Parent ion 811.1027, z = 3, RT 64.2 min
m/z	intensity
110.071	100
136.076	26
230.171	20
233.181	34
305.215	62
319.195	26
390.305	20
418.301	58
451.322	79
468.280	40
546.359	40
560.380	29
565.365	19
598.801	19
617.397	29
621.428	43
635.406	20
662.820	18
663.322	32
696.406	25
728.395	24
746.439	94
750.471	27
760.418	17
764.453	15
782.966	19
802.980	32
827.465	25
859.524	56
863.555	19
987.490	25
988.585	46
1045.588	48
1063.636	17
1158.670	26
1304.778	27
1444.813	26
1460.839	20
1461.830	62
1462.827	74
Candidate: [TMTpro]-YPYVC[Carbamidomethyl]HAELNAIMNK[TMTpro] - 0.90
PTMs: a TMTpro tag on the N-terminus, carbamidomethylation on C5 and a TMTpro tag on K15
Elemental formula: C97[13C]14H173N23[15N]4O29S2
Calculated mass: 2430.2685 Da
Error: +7.3 ppm
Intensity explained: 31%
Cleavages seen: 8 of 14
Source protein: Deoxycytidylate deaminase (DCTD, P32321)
Position in protein: 79-93
Taxon: Homo sapiens
Labelled peaks:
m/z 110.071: H immonium
m/z 451.322: y1
m/z 305.215: whole tag
m/z 468.280: b1
m/z 136.076: Y immonium
m/z 987.490: b5
m/z 696.406: y3
m/z 827.465: b4
m/z 728.395: b3
m/z 565.365: y2
m/z 662.820: b8^2

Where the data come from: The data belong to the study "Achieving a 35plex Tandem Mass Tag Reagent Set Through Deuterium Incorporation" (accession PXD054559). Organism(s): Homo sapiens. Conditions of this sample: material: cells. Cleavage enzyme: trypsin. Fragmentation type: HCD.